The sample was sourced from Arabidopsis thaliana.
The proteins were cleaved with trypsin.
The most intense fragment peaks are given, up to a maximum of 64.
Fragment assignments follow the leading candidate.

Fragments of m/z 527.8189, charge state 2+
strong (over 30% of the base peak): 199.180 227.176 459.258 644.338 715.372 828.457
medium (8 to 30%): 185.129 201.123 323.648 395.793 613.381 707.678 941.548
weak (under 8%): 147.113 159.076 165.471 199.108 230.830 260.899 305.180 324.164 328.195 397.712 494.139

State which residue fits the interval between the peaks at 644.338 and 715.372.
The interval measures 71.034 and matches alanine (A), residue mass 71.037.

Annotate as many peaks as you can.
y1 (147.113); y3 (305.180); y5 (459.258); y7 (644.338); y8 (715.372); y9 (828.457); y10 (941.548); b2 (227.176); a2 (199.180); int. GT (159.076); int. IA (185.129)

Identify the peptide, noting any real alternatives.
ILIAGQPGTGK
Estimated confidence: 0.99
Other possibilities: none close

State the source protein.
RuvB-like helicase (AT9943_LOCUS13184, A0A7G2EPU3), residues 203 to 213 (not unique: other genes encoding it, 5).

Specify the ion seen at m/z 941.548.
m/z 941.548 = y10; the last 10 residues (LIAGQPGTGK), charge 1+.

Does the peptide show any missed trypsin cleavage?
Missed sites: 0.